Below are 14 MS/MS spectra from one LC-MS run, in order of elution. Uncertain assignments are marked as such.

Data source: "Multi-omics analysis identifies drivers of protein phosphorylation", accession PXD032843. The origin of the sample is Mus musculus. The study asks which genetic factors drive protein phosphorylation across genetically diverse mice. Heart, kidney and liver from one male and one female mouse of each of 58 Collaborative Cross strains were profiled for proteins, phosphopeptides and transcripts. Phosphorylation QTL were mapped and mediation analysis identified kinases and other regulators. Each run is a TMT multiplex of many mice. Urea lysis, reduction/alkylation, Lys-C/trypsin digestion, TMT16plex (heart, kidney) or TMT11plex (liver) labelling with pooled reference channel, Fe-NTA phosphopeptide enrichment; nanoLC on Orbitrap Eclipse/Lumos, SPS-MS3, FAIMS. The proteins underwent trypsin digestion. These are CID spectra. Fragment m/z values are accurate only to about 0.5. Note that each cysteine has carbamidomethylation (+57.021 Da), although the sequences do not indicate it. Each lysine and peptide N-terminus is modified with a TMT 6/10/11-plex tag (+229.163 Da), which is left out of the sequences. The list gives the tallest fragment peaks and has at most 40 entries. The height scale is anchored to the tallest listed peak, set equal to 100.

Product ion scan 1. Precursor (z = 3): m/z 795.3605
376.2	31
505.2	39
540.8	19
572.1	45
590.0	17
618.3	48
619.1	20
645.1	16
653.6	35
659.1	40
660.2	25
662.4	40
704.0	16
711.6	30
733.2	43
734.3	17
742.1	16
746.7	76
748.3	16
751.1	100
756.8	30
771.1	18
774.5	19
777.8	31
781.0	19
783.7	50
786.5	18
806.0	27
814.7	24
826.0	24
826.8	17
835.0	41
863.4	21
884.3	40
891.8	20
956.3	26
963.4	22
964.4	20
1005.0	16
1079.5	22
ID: QGEDNS(ph)HTQDTEDLEK (0.90); or QGEDNSHT(ph)QDTEDLEK (0.10)
The fragments leave the site open.
Order not shown by the fragments: Q1-D4, N5-T8, T11-E12
Peak assignments (best match):
376.2 y1
505.2 y2
540.8 b8-H3PO4++
590.0 b8++
618.3 y3
619.1 y3 iso1
653.6 b9++
659.1 b4
662.4 b10-H3PO4++
711.6 b10++
733.2 y4
734.3 y4 iso1
835.0 b13-H3PO4++
863.4 y12++
884.3 b13++
956.3 b15-H3PO4++
963.4 y6
1005.0 b15++ or y15-H2O++

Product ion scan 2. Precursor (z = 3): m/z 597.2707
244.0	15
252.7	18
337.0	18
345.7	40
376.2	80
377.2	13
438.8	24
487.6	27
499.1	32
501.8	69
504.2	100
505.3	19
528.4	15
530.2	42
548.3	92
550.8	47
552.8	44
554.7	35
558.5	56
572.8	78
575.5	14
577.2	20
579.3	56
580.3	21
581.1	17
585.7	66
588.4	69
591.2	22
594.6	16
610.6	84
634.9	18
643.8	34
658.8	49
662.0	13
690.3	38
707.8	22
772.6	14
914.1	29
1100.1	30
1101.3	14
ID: NWS(ph)GCGEGEQK (0.99)
Order not shown by the fragments: N1-W2, S3-C5, G6-E7
Peak assignments:
252.7 y2++
345.7 y4++
376.2 y1
377.2 y1 iso1
438.8 y6++
501.8 b7-H3PO4++
504.2 y2
505.3 y2 iso1
530.2 b2
550.8 b7++
579.3 b8++
591.2 p-H2O+++
594.6 b9-H3PO4++
634.9 b9-H2O++
643.8 b9++
658.8 b10-H3PO4++
690.3 y4
707.8 b10++
914.1 b5
1100.1 b7
1101.3 b7 iso1

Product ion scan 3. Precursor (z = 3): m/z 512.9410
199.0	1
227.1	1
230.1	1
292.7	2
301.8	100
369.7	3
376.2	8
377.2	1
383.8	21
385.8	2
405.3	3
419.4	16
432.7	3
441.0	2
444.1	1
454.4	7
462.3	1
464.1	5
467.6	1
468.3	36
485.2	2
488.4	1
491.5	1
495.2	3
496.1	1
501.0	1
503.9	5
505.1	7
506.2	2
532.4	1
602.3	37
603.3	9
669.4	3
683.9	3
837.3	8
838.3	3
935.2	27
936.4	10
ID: LQES(ph)PAPEK (0.99)
Order not shown by the fragments: L1-P5
Peak assignments:
301.8 y3++
376.2 y1
377.2 y1 iso1
383.8 b5-H3PO4++
419.4 b6-H3PO4++
432.7 b5++
468.3 b6++
505.1 y2
506.2 y2 iso1
602.3 y3
603.3 y3 iso1
669.4 b4-H3PO4
837.3 b6-H3PO4
838.3 b6-H3PO4 iso1
935.2 b6
936.4 b6 iso1

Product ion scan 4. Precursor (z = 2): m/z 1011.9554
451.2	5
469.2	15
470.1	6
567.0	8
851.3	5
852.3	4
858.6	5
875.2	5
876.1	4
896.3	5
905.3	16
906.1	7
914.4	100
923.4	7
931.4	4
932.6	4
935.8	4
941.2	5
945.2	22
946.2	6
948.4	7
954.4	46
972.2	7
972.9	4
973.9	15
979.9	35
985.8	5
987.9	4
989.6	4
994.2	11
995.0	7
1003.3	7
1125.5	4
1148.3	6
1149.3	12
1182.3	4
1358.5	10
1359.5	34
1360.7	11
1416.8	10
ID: S(ph)ST(ph)PLPTVSSSAENTR (0.35); or SS(ph)T(ph)PLPTVSSSAENTR (0.25); or S(ph)S(ph)TPLPTVSSSAENTR (0.15)
The fragments leave the site open.
Peak assignments (best match):
567.0 b3-H3PO4
851.3 y8
875.2 b5
954.4 b6-H2O
972.2 b6
1148.3 y11
1358.5 y13

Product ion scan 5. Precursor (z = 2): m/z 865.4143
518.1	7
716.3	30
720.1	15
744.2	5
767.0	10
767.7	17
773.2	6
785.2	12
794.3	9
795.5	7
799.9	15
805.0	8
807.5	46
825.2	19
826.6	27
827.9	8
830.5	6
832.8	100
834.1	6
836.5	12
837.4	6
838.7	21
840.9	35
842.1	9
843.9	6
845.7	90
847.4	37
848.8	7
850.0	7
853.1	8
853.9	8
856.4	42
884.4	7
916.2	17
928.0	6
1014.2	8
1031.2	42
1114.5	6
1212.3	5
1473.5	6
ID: GLNSDS(ph)VTEETLR (0.75); or GLNSDSVT(ph)EETLR (0.10)
The fragments leave the site open.
Peak assignments (best match):
518.1 y4
716.3 b5
785.2 b6-H3PO4
830.5 y7-NH3
847.4 y7
856.4 p-H2O++
884.4 b7-H3PO4
916.2 y8-H3PO4
1014.2 y8
1031.2 y9-H3PO4
1114.5 b9-H3PO4
1212.3 b9

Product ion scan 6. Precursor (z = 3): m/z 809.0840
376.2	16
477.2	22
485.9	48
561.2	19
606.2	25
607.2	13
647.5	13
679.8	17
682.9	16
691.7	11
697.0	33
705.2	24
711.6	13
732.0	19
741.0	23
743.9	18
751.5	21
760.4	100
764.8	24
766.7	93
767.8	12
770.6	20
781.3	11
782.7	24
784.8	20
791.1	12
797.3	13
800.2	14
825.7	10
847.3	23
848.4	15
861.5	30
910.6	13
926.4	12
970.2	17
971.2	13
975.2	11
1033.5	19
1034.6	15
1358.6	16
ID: SEDRPSS(ph)PQVSVAAVETK (0.85); or SEDRPS(ph)SPQVSVAAVETK (0.15)
The fragments leave the site open.
Order not shown by the fragments: S1-D3, R4-S7, P8-V10, S11-V12
Peak assignments (best match):
376.2 y1
477.2 y2
485.9 b7-H3PO4++
561.2 b3
606.2 y3
607.2 y3 iso1
647.5 b9++ or b10-H3PO4++
679.8 y11++
691.7 b11-H3PO4++
697.0 b10++
705.2 y4
741.0 b12-H3PO4++
781.3 b12-NH3++ or b12-H2O++
797.3 b5-NH3 or y13-H2O++
825.7 b13++
847.3 y6
848.4 y6 iso1
861.5 b15-H3PO4++
910.6 b15++
975.2 b16++
1033.5 y8
1034.6 y8 iso1

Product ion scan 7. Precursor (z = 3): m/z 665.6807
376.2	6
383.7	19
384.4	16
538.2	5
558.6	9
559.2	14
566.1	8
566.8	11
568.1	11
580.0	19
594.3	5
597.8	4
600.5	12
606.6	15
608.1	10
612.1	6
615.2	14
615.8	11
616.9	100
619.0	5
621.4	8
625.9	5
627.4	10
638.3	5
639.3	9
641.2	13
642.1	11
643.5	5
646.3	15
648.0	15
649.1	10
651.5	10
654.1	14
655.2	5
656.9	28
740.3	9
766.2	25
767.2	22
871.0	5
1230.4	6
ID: APS(ph)APPGTGALPPAAPTGR (0.40); or APSAPPGT(ph)GALPPAAPTGR (0.20)
The fragments leave the site open.
Peak assignments (best match):
383.7 y8++
538.2 b4-H3PO4
559.2 b10++
566.8 b11-H3PO4++
606.6 b11-H2O++
615.8 b11++

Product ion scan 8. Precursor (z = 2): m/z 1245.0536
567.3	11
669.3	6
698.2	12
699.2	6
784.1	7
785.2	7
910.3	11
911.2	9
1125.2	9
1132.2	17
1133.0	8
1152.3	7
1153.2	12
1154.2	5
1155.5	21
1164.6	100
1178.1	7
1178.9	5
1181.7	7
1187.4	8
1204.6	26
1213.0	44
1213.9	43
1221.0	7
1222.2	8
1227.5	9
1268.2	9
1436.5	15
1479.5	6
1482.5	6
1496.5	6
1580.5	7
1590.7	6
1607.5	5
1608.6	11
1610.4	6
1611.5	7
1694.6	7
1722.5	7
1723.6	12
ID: S(ph)LAADDEGGPDLEPDYSTATR (0.90)
Order not shown by the fragments: S1-D5, E7-G9, L12-E13, P14-D15, Y16-R21
Peak assignments:
669.3 b5-H3PO4
698.2 y6
699.2 y6 iso1
784.1 b6-H3PO4
910.3 y8
1125.2 b9
1152.3 y10
1222.2 b10
1590.7 y15-NH3
1607.5 y15
1722.5 y16

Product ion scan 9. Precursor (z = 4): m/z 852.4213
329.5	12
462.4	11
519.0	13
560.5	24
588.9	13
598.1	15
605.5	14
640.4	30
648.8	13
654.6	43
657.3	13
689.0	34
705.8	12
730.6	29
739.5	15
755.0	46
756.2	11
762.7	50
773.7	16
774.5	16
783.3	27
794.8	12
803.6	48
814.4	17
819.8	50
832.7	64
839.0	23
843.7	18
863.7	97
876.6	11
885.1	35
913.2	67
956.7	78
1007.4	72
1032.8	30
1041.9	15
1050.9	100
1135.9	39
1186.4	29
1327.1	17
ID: RS(ph)SDPALTGLSTSVSDNNFSSEEPSRK (0.50); or RSS(ph)DPALTGLSTSVSDNNFSSEEPSRK (0.40)
The fragments leave the site open.
Peak assignments (best match):
329.5 b4-H3PO4++
462.4 b6++
519.0 b7++
598.1 b9++
605.5 b10-H3PO4++
640.4 b3
648.8 b11-H3PO4++ or y9++
654.6 b10++
657.3 b4-H3PO4
762.7 y11++
832.7 b14-H2O++
863.7 y13++
885.1 b15++ or y23+++
913.2 y14++
956.7 y15++
1007.4 y16++
1050.9 y17++
1135.9 y19++
1186.4 y20++
1327.1 y23++

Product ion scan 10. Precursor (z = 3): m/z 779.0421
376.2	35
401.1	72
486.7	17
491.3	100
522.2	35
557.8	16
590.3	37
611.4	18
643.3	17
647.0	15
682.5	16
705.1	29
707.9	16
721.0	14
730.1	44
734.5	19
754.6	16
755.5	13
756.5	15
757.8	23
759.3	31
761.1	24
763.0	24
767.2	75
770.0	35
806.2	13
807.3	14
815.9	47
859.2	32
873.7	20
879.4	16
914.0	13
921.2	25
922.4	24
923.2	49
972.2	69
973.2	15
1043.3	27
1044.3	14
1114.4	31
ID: GSY(ph)EIIAANGEDTDVDK (0.85); or GS(ph)YEIIAANGEDTDVDK (0.10)
The fragments leave the site open.
Order not shown by the fragments: G1-I5, N9-G10
Peak assignments (best match):
376.2 y1
491.3 y2
557.8 b8++
590.3 y3
611.4 y9++
643.3 b10++
647.0 y10++
682.5 y11++
705.1 y4
707.9 b11++
756.5 b12-H2O++
806.2 y5
815.9 b13++
859.2 b5
873.7 b14++
914.0 b15-H2O++
921.2 y6
923.2 b15++
972.2 b6
973.2 b6 iso1
1043.3 b7
1044.3 b7 iso1
1114.4 b8

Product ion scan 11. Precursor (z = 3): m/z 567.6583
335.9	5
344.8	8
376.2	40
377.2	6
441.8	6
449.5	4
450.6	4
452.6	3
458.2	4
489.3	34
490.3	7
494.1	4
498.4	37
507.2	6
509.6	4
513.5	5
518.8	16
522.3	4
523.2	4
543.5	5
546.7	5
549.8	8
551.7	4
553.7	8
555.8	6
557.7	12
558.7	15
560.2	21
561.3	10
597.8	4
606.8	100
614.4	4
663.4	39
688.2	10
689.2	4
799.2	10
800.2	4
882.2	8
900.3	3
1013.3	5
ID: STS(ph)TITLQALK (0.35); or STST(ph)ITLQALK (0.35); or S(ph)TSTITLQALK (0.15); or ST(ph)STITLQALK (0.15)
The fragments leave the site open.
Peak assignments (best match):
376.2 y1
377.2 y1 iso1
458.2 b7-H3PO4++
489.3 y2
490.3 y2 iso1
498.4 b7-H2O++
507.2 b7++
522.3 b8-H3PO4++
557.7 b9-H3PO4++
558.7 y8++
560.2 y3
561.3 y3 iso1
606.8 b9++
614.4 b10-H3PO4++
663.4 b10++
688.2 y4
689.2 y4 iso1
799.2 b5
800.2 b5 iso1
882.2 b6-H2O
900.3 b6
1013.3 b7

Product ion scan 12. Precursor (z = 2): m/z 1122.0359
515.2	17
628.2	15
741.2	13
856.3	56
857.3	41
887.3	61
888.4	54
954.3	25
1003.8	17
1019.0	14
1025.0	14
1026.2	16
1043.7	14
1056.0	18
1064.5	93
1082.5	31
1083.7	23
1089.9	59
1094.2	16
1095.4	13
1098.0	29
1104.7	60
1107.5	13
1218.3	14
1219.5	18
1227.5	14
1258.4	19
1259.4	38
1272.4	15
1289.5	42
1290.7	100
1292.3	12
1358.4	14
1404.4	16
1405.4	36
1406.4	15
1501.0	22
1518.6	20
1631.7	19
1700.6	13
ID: SES(ph)LIDASEDSQLEAAIR (0.55); or S(ph)ESLIDASEDSQLEAAIR (0.35)
The fragments leave the site open.
Peak assignments (best match):
515.2 b3-H3PO4
628.2 b4-H3PO4
741.2 b5-H3PO4
856.3 b6-H3PO4
887.3 y8
954.3 b6
1094.2 b8-H2O
1218.3 y11
1258.4 b10-H3PO4
1272.4 y12-NH3
1289.5 y12
1404.4 y13

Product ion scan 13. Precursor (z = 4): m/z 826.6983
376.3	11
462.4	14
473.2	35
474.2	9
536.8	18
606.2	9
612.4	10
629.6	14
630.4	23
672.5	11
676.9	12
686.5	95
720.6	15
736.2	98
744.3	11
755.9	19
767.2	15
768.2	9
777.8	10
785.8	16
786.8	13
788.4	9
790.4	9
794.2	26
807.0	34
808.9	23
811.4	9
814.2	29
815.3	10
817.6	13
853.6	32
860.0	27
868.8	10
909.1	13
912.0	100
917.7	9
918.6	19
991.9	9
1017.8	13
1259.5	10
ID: LIRPEYAWIVQPASGAVSDRPGAS(ph)PK (0.80); or LIRPEYAWIVQPASGAVS(ph)DRPGASPK (0.15)
The fragments leave the site open.
Peak assignments (best match):
376.3 y1
462.4 y7-H3PO4++
473.2 y2
474.2 y2 iso1
686.5 b9++
720.6 y13-H3PO4++
736.2 b10++
755.9 y14-H3PO4++
853.6 y15++
912.0 b24-H3PO4+++
991.9 b16++

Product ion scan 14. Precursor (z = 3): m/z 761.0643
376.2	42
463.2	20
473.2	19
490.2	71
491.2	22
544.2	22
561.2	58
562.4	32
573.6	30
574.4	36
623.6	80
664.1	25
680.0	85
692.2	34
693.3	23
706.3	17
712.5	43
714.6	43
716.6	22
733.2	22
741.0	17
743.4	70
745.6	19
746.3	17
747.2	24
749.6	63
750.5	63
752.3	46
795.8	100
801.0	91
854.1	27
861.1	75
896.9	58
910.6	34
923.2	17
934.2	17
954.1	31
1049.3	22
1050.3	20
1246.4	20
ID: S(ph)PVLLDDPVLCAMANK (0.99)
Order not shown by the fragments: S1-L4, L5-D7, C11-A12
Peak assignments:
376.2 y1
473.2 y2-NH3
490.2 y2
491.2 y2 iso1
544.2 y3-NH3
561.2 y3
573.6 b8++
623.6 b9++
680.0 b10++
692.2 y4
706.3 b4
746.3 b12-H3PO4++ or y5-NH3
795.8 b12++
861.1 b13++
896.9 b14++
923.2 y6
934.2 b6 or y15-H2O++
1049.3 b7